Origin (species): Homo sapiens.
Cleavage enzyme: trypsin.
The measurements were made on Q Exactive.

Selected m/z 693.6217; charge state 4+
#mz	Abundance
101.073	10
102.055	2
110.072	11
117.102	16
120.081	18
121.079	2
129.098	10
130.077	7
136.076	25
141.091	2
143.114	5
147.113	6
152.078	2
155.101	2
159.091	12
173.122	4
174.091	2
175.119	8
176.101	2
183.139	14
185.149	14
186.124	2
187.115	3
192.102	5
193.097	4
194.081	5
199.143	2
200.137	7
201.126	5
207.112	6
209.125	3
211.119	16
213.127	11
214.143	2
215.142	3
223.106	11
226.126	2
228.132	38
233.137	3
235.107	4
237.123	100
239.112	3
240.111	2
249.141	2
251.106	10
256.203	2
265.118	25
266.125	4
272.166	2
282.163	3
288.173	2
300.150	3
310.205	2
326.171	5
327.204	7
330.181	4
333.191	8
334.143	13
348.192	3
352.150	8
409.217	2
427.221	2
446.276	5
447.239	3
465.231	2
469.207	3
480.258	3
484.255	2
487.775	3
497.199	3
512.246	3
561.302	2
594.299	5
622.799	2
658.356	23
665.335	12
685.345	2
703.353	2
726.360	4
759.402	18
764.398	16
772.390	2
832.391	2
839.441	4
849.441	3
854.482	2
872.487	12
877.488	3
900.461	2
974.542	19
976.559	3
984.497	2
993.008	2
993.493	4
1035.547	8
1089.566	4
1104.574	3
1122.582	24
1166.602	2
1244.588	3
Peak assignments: y1 +R = 175.119 | y3 +AY = 409.217 | y4 +A = 480.258 | y5 +N = 594.299 | y6 +A = 665.335 | y7 +V = 764.398 | y8 +I = 877.488 | y9 +P = 974.542 | y9^2 = 487.775 | y10 +D = 1089.566 | y15^2 = 849.441 | y17^2 +WT = 993.008 | y20^2 +SFL = 1166.602 | b2 +VQ = 228.132 | b3 +V = 327.204 | y14-NH3^2 = 772.390 | y17-NH3^2 = 984.497 | a2 = 200.137 | int. DPI = 326.171 | int. LSF-H2O = 330.181 | int. LSF = 348.192 | int. FLW = 447.239 | imm. H = 110.072 | imm. F = 120.081 | imm. Y = 136.076 | imm. W = 159.091
Interpretation: VQVLSFLWTHTQNKDPIVANAAYR - 0.99
Modifications: none
Formula: C127H195N35O35
Theoretical neutral mass: 2770.4555 Da
Error: +0.8 ppm
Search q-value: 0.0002
From protein: Focadhesin (FOCAD, Q5VW36)
Protein's organism: Homo sapiens
Neutral mass: 2770.458 Da
Order not shown by the fragments: V1-Q2, S5-L7, W8-T9, H10-K14, A22-Y23